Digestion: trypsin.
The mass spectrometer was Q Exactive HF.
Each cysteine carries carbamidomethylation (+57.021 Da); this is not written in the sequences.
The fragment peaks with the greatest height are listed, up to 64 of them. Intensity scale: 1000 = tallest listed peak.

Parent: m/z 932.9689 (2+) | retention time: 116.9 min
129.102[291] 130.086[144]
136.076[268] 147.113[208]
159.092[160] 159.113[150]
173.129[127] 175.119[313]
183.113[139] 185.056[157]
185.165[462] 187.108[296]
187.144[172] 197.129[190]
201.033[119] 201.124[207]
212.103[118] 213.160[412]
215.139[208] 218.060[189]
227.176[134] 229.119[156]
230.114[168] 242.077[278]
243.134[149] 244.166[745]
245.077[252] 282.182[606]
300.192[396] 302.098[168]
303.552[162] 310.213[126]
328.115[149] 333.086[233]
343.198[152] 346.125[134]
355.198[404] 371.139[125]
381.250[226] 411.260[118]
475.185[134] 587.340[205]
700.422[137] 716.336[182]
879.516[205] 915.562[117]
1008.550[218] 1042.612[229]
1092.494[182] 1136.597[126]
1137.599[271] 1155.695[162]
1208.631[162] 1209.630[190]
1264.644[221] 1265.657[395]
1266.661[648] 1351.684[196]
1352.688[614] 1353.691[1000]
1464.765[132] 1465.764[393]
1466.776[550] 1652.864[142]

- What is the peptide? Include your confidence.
  GCDETFIQTLLTLEPK
Confidence: confident

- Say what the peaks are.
  m/z 244.17: y2
m/z 355.20: y3-18
m/z 129.10: y1-18
m/z 333.09: b3
m/z 1042.61: y9
m/z 147.11: y1
m/z 587.34: y5
m/z 218.06: b2
m/z 1155.70: y10
m/z 130.09: y1-17
m/z 700.42: y6

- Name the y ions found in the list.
  y1, y2, y5, y6, y9 and y10.

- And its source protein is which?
  Uncharacterized RNA methyltransferase SAV1897 (SAV1897, Q99SY9), residues 389 to 404.

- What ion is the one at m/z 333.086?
  The signal at m/z 333.086 corresponds to b3, namely the first 3 residues (GCD), charge 1+.

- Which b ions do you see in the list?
  b2 and b3.